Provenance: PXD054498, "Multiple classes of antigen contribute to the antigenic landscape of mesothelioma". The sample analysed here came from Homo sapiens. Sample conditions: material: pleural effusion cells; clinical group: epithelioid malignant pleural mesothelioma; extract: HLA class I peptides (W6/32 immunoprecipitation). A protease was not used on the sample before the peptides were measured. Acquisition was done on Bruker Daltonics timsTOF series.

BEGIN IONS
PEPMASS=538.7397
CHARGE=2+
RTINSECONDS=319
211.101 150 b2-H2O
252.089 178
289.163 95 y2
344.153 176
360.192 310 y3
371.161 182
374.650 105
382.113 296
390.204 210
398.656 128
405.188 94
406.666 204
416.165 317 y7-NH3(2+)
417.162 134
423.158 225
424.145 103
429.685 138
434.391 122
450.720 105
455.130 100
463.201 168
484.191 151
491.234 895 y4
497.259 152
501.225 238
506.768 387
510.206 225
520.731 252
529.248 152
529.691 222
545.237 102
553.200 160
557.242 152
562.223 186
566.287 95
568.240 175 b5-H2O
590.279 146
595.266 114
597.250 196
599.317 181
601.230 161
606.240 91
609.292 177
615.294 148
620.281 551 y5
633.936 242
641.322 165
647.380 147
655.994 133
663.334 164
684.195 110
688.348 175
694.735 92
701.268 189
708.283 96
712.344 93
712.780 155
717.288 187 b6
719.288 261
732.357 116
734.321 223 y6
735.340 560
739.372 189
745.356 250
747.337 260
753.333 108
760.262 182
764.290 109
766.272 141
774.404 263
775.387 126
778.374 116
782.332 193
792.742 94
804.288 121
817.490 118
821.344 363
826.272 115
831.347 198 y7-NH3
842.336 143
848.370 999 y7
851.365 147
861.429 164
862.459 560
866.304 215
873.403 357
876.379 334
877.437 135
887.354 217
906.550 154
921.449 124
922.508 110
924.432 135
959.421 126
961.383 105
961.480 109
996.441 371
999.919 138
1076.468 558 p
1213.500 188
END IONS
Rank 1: EVNNEMANR
Estimated confidence: 0.99
Chemical formula: C41H69N15O17S | Error: -6.3 ppm | Share of listed intensity explained: 23% | Cleavages seen: 6 of 8 | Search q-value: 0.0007 | Taxon: Homo sapiens | Residues the ladder does not order: E1-V2, N8-R9